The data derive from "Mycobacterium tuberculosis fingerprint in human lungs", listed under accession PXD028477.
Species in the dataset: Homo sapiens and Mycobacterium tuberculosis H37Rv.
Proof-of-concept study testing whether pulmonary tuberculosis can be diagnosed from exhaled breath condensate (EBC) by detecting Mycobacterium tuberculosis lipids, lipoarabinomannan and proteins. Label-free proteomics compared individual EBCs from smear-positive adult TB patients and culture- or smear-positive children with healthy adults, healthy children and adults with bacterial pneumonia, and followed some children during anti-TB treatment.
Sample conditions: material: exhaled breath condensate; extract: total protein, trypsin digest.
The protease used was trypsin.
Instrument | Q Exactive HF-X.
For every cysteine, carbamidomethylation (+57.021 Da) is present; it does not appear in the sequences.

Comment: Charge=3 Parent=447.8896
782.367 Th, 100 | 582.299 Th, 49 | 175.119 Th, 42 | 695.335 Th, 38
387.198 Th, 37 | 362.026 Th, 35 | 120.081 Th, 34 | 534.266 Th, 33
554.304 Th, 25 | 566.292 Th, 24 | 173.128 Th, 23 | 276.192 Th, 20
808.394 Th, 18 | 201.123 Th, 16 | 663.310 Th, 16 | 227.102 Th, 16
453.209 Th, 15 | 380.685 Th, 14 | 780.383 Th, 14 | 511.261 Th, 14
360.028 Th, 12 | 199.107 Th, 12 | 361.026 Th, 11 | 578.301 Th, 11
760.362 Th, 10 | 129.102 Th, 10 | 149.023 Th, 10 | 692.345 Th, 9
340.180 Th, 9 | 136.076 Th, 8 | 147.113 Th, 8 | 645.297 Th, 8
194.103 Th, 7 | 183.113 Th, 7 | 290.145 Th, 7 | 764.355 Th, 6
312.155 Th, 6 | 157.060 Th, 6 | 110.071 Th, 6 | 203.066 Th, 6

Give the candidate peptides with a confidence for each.
GERPAAPEFPDR 99%

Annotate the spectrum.
ion	m/z
Imm-F	120.081
y1	175.119
y3^2	194.103
int(PE-CO)	199.107
int(PE)	227.102
y2	290.145
b7^2	340.180
y6^2	380.685
y3	387.198
b5	511.261
y4	534.266
a6	554.304
y10^2	578.301
b6	582.299
y5-H2O	645.297
y5	663.310
y6	760.362
b8	808.394
Probable second peptide in the scan: ISELYDR [z=2] - b2 201.123, y3 453.209, y4 566.292, y5 695.335, y6 782.367